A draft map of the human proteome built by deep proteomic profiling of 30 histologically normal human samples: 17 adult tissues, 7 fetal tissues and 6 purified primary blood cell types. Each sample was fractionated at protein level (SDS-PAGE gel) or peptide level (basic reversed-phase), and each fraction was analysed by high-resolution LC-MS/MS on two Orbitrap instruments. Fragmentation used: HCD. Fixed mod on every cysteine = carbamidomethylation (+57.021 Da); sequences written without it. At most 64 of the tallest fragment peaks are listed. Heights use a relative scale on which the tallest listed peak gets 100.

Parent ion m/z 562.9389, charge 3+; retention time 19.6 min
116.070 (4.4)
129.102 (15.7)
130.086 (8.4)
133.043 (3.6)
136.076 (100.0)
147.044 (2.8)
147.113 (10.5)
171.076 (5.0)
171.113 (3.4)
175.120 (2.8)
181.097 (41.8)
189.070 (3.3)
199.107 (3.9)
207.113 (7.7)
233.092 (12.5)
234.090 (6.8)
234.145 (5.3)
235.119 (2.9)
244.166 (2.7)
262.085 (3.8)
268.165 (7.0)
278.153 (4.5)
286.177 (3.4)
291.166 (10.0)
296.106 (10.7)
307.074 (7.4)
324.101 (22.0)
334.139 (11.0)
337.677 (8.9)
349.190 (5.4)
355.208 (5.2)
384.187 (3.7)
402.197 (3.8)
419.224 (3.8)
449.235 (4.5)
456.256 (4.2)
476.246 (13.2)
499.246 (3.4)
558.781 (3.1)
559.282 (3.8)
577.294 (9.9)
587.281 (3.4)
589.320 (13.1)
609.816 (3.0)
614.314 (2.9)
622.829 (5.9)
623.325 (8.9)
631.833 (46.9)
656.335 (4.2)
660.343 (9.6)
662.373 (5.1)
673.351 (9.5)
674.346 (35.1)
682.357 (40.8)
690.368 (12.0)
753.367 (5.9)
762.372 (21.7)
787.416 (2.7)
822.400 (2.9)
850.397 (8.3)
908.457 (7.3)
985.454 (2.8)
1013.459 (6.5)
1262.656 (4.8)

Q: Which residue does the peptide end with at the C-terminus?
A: Residue: lysine (K).

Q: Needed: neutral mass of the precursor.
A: 1685.795 Da, obtained as 3 × (m/z − 1.00728).

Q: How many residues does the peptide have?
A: Number of residues: 15.

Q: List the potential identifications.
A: YCTPTRPHPTGQGSK
Reliability: secure, 99%
Competing matches: none found

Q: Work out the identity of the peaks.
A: 129.102 y1-H2O, 130.086 y1-NH3, 133.043 immonium C(cam), 136.076 immonium Y, 147.113 y1, 171.113 int TP-CO, 181.097 int TP-H2O, 199.107 int TP, 234.090 int CT-CO, 234.145 y2, 235.119 int PH, 262.085 int CT, 291.166 y3, 296.106 a2, 324.101 b2, 337.677 y7++, 355.208 int PTR, 384.187 int PTGQ, 402.197 y4-NH3, 419.224 y4, 456.256 int TPTR, 476.246 y5, 559.282 y6-H2O, 577.294 y6, 589.320 int PTRPH, 622.829 y12-H2O++, 623.325 y12-NH3++, 631.833 y12++, 656.335 y7-H2O, 673.351 y13-H2O++, 674.346 y7, 682.357 y13++, 753.367 y14-H2O++, 762.372 y14++, 908.457 y9, 1013.459 b8, 1262.656 y12

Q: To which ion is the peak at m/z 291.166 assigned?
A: The signal at m/z 291.166 corresponds to y3, namely the last 3 residues (GSK), charge 1+.

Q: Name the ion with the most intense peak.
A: Peak m/z 136.076 -> immonium Y: the immonium ion of tyrosine.